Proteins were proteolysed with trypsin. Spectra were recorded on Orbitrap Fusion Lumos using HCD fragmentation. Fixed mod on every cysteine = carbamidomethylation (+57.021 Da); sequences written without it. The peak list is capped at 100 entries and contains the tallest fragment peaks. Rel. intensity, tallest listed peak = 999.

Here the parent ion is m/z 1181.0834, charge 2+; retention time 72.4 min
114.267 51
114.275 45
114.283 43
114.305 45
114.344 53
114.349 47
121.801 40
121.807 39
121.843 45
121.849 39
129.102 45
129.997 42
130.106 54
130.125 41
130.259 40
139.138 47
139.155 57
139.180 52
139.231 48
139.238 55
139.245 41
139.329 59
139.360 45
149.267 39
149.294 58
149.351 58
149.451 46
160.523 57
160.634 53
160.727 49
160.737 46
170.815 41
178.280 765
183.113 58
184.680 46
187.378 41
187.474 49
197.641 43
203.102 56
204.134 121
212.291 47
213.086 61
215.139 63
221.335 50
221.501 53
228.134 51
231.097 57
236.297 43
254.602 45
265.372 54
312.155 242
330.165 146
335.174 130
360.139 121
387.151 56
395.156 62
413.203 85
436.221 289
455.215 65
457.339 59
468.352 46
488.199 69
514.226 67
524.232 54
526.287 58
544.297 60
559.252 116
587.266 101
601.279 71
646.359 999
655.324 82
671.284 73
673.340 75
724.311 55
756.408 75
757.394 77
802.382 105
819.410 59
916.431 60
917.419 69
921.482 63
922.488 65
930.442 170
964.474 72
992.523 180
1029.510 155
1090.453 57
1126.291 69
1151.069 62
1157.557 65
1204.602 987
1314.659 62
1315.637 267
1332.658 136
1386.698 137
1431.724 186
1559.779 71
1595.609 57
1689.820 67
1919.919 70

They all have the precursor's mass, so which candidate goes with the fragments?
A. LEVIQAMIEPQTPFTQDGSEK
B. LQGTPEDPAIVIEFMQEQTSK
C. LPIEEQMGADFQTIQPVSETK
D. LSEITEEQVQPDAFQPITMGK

LSEITEEQVQPDAFQPITMGK, option D. Match counts for b and y ions: 0 for A, 0 for B, 0 for C and 17 for D.

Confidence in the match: 99%
Fragment ions: 129.102 (y1-18), 183.113 (b2-18), 203.102 (internal TE-28), 204.134 (y2), 213.086 (internal PD), 215.139 (internal IT), 228.134 (internal QV), 231.097 (internal TE), 312.155 (b3-18), 330.165 (b3), 335.174 (y3), 360.139 (internal TEE), 387.151 (internal EEQ), 436.221 (y4), 488.199 (internal TEEQ), 526.287 (b5-18), 544.297 (b5), 559.252 (internal PDAFQ), 646.359 (y6), 655.324 (b6-18), 673.340 (b6), 756.408 (y7-18), 757.394 (y7-17), 802.382 (b7), 921.482 (y8), 922.488 (y8+i), 930.442 (b8), 992.523 (y9), 1029.510 (b9), 1157.557 (b10), 1204.602 (y11), 1314.659 (y12-18), 1315.637 (y12-17), 1332.658 (y12), 1431.724 (y13), 1559.779 (y14)